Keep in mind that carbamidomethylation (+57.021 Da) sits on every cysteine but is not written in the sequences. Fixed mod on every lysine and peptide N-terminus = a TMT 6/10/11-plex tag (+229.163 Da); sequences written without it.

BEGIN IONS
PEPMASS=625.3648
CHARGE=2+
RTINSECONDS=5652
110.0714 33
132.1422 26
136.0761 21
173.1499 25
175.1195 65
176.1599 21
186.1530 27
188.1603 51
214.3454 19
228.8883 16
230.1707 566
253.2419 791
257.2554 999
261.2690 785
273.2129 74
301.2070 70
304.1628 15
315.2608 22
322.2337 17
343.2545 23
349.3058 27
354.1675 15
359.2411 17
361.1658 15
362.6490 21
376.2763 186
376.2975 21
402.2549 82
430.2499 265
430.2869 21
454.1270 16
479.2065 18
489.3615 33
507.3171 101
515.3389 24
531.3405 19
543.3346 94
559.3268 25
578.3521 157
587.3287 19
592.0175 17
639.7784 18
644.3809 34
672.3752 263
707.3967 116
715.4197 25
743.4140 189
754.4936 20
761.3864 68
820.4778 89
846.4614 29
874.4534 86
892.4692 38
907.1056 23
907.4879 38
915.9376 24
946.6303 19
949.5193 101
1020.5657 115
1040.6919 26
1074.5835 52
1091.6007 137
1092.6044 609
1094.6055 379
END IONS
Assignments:
376.2763  y1
507.3171  y2
578.3521  y3
707.3967  y4
820.4778  y5
949.5193  y6
301.2070  b1
430.2499  b2
543.3346  b3
672.3752  b4
743.4140  b5
874.4534  b6
273.2129  a1
402.2549  a2
515.3389  a3
644.3809  a4
715.4197  a5
846.4614  a6
230.1707  tag ion
Interpretation: AEIEAMK
P(correct): 0.99
Molecular formula: C49[13C]8H98N10[15N]2O16S
Share of listed intensity explained: 35%
Bonds covered: 6 of 6
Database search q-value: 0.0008

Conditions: The analysed material came from Mytilus galloprovincialis. Recorded for this sample: run type: fraction series; material: gills; mixed conditions: control, solvent control (acetone) and TDCPP 10 µg/L at 7 and 28 days; extract: high pH reversed-phase peptide fraction; fraction: fraction 3. Proteolytic enzyme: trypsin. The mass spectrometer used for acquisition was LTQ Orbitrap Elite.